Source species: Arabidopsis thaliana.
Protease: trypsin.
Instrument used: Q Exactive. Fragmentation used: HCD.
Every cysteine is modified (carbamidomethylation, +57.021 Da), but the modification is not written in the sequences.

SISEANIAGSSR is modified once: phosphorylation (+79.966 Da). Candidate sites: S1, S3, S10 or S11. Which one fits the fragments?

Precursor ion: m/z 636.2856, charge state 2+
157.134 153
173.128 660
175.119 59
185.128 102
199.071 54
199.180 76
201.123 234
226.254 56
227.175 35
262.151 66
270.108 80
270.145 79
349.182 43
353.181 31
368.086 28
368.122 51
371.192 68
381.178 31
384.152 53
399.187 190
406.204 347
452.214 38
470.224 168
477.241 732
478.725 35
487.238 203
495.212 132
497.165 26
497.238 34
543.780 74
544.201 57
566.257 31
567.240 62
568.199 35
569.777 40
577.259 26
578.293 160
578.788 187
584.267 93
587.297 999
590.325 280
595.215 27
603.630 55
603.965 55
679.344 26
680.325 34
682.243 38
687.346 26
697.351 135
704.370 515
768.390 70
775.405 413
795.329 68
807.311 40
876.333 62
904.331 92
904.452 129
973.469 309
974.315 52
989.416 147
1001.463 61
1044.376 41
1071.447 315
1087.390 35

It is S3, and not S1, that fits b2 at 201.123 and y10 at 1071.447. Compatible with y5 at 477.241, y7 at 704.370 and y8 at 775.405: S3. Not compatible: S10. The signal assigned to y5 at 477.241, y7 at 704.370 and y8 at 775.405 is compatible with S3 and not with S11. The position is S3, as in SIS(+79.97)EANIAGSSR.

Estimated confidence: very strong
Assigned peaks: int. IA-CO (157.134), a2 (173.128), y1 (175.119), int. IA (185.128), b2 (201.123), y2 (262.151), b3-H3PO4 (270.145), y3 (349.182), int. S(+79.97)EA (368.086), b3 (368.122), b4-H3PO4 (399.187), y4 (406.204), b5-H3PO4 (470.224), y5 (477.241), y10-H3PO4++ (487.238), b4 (497.165), y11-H3PO4++ (543.780), b5 (568.199), b6-H3PO4 (584.267), parent-H3PO4++ (587.297), y6 (590.325), b6 (682.243), y7-NH3 (687.346), b7-H3PO4 (697.351), y7 (704.370), b8-H3PO4 (768.390), y8 (775.405), b7 (795.329), y9 (904.452), y10-H3PO4 (973.469), y10 (1071.447)